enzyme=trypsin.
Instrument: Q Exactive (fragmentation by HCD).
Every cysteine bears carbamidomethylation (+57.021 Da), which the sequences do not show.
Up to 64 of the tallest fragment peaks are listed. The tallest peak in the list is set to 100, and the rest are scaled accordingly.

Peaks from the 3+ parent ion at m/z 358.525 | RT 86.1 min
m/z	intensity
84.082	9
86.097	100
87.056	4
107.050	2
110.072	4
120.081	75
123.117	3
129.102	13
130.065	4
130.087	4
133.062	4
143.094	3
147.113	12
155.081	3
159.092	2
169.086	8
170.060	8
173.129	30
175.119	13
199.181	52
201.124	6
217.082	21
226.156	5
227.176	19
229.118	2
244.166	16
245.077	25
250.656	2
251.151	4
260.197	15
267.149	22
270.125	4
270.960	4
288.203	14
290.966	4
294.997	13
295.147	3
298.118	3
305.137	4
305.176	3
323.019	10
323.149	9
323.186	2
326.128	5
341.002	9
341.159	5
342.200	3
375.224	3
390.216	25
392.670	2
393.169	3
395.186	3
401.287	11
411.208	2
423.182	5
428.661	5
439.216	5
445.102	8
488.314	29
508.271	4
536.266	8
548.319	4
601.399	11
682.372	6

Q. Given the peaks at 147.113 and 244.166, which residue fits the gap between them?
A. The difference is 97.053, which corresponds to proline (P), residue mass 97.053.

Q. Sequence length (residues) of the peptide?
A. 9 residues.

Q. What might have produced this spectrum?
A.
1. FFPGMHLPK: 98%

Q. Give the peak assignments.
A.
ion	m/z
immonium K-NH3	84.08
immonium L/I	86.10
immonium H	110.07
immonium F	120.08
y1-H2O	129.10
y1-NH3	130.09
y1	147.11
y2-H2O	226.16
y2	244.17
a2	267.15
b2	295.15
GMH internal	326.13
y7++	390.22
PGMH internal	423.18
GMHL internal	439.22
PGMHL internal	536.27
y6	682.37

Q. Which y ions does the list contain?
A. y1, y2, y6 and y7.